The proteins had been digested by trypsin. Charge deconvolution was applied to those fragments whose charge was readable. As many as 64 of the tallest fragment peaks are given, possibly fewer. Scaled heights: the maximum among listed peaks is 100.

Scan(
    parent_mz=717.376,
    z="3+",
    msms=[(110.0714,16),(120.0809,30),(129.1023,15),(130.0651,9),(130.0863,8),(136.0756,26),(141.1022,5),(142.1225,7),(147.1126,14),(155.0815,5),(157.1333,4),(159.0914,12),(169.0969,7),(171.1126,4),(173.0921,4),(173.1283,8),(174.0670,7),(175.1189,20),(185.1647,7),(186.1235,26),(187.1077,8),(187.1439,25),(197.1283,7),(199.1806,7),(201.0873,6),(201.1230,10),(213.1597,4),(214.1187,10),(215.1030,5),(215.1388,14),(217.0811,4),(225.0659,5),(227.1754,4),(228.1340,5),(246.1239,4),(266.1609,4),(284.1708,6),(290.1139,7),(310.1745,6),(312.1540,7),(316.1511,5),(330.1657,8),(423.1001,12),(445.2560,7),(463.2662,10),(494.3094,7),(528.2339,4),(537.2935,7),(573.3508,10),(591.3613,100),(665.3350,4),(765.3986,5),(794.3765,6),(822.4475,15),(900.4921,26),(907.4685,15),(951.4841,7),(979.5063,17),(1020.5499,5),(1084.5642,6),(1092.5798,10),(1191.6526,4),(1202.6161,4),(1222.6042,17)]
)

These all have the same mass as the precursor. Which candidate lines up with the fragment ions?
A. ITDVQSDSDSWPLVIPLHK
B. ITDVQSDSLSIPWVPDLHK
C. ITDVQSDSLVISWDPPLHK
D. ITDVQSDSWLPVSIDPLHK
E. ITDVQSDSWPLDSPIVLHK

Answer: C
Match counts for b and y ions: 5 for A, 5 for B, 9 for C, 5 for D and 4 for E.

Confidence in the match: 99%
Peak identities: imm. H = 110.0714, y_1-H2O = 129.1023, y_1-NH3 = 130.0863, y_1 = 147.1126, imm. W = 159.0914, a_2 = 187.1439, b_2-H2O = 197.1283, b_2 = 215.1388, y_2-H2O = 266.1609, y_2 = 284.1708, b_3-H2O = 312.1540, internal TDV = 316.1511, b_3 = 330.1657, internal PPLH = 445.2560, y_4 = 494.3094, y_5 = 591.3613, y_8 = 979.5063, y_9 = 1092.5798, y_10 = 1191.6526